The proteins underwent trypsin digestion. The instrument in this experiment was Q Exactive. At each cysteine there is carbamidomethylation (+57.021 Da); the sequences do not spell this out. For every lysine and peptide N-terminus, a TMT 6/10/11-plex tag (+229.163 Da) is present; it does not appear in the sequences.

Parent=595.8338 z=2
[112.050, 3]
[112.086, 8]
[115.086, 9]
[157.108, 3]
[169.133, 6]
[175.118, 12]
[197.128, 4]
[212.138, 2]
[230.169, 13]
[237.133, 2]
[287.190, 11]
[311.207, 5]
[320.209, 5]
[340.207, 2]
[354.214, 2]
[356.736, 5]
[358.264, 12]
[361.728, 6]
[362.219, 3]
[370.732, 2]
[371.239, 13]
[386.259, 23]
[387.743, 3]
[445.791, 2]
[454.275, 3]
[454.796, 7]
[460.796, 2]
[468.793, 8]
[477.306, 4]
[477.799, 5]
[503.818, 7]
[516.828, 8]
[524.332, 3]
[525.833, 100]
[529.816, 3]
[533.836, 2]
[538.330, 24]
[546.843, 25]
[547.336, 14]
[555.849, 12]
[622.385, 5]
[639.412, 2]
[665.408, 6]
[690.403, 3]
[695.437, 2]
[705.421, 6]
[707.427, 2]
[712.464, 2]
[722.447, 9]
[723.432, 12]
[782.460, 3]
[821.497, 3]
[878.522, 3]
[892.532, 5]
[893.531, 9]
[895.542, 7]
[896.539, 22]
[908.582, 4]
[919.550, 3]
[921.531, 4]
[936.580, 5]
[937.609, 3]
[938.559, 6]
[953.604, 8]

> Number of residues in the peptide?
Peptide length = 8 residues.

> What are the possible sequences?
GVPRT[+79.9663]PVR
Confidence: 99%

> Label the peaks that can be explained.
112.086 imm R-NH3, 157.108 y1-H2O+, 175.118 y1+, 230.169 intact tag, 287.190 b1+, 311.207 b4-H2O++, 320.209 b4++, 354.214 y3-NH3+, 358.264 a2+, 361.728 b5-H3PO4++, 371.239 y3+, 386.259 b2+, 454.275 y4-H3PO4+, 546.843 precursor-H3PO4++, 622.385 b4-NH3+, 639.412 b4+, 707.427 y6-H3PO4+, 722.447 b5-H3PO4+

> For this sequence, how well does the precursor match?
Since the calculated m/z is 595.8341, the error works out to -0.4 ppm.

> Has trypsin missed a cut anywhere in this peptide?
1, namely after R4.

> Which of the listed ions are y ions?
y1 and y3.

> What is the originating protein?
Treslin (TICRR, Q7Z2Z1), residues 562 to 569.